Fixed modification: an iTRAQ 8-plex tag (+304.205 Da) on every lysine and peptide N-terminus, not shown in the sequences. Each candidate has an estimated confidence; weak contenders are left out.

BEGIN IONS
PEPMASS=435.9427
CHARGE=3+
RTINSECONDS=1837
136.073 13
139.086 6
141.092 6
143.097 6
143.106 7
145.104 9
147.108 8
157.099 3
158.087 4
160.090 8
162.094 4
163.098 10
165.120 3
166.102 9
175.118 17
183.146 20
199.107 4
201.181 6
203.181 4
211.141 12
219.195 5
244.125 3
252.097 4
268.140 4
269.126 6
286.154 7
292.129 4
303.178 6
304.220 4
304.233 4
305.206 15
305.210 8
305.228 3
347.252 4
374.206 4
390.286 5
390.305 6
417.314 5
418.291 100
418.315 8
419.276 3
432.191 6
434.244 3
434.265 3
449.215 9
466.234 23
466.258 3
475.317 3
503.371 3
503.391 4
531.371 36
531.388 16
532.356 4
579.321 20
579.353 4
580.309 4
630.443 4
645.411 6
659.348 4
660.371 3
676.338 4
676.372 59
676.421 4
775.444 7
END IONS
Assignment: LIVPLYQR [99%]
Modifications: only the fixed ones
Bond coverage: 7 of 7
Fragment annotation: 175.12: y1; 303.18: y2; 466.23: y3; 579.32: y4; 676.37: y5; 775.44: y6; 418.29: b1; 531.39: b2; 630.44: b3; 286.15: y2-NH3; 449.22: y3-NH3; 659.35: y5-NH3; 390.31: a1; 503.39: a2; 183.15: PL-CO internal; 211.14: PL internal; 292.13: YQ internal; 374.21: PLY internal; 136.07: Imm-Y; 305.21: tag ion

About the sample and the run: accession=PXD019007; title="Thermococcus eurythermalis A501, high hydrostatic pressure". Material from Thermococcus eurythermalis was analysed. Sample details: strain: A501; material: cells; medium: Thermococcales rich medium; genome: CP008887-CP008888. Enzyme used for proteolysis: trypsin. Which instrument? TripleTOF 5600.